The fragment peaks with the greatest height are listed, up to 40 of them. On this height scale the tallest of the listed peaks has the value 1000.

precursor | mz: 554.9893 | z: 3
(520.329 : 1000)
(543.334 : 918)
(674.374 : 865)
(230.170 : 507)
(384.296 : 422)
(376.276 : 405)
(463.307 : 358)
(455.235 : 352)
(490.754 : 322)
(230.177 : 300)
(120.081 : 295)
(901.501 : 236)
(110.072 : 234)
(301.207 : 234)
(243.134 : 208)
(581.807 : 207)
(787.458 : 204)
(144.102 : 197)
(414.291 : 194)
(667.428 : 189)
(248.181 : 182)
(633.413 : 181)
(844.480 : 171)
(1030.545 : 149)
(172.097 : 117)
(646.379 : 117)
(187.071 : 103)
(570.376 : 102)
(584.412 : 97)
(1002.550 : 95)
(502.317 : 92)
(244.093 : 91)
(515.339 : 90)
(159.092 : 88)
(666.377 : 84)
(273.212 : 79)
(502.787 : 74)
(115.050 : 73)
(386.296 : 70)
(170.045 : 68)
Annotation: [(115.050, "GG internal"), (187.071, "GE internal"), (230.170, "cleaved tag"), (243.134, "IE internal"), (244.093, "GGE internal"), (273.212, "a(1)"), (301.207, "b(1)"), (376.276, "y(1)"), (386.296, "a(2)"), (414.291, "b(2)"), (463.307, "y(2)"), (502.317, "y(3)-H2O"), (515.339, "a(3)"), (520.329, "y(3)"), (543.334, "b(3)"), (633.413, "y(4)"), (646.379, "a(4)"), (674.374, "b(4)"), (787.458, "b(5)"), (844.480, "b(6)"), (901.501, "b(7)"), (1002.550, "a(8)"), (1030.545, "b(8)")]
Plausible peptides: {"(tmt)-AIEMLGGELGSK(tmt)": 0.99}
Modified residues: a TMT 6/10/11-plex tag on the N-terminus and a TMT 6/10/11-plex tag on K12 | Elemental formula: C67[13C]8H129N15[15N]2O22S | Precursor mass error: +2.0 ppm | Explained intensity: 66% | Cleavages seen: 11 of 11 | From protein: Fumarate hydratase, mitochondrial (FH, P07954) | Organism: Homo sapiens | Observed mass: 1661.946 Da

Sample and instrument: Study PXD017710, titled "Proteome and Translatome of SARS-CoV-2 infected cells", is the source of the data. The analysed material came from Homo sapiens. Human cells were infected with SARS-CoV-2 and their proteome and translatome were profiled at 2, 6, 10 and 24 hours after infection. Samples were multiplexed with TMT labelling, with a bridge channel of control sample, and the pooled multiplex was fractionated by high-pH reversed-phase chromatography. Conditions of this sample: run type: fraction series; material: cells; fraction: 6. Protein digestion was performed with trypsin. Fragmentation was carried out by HCD, with Q Exactive HF as the instrument.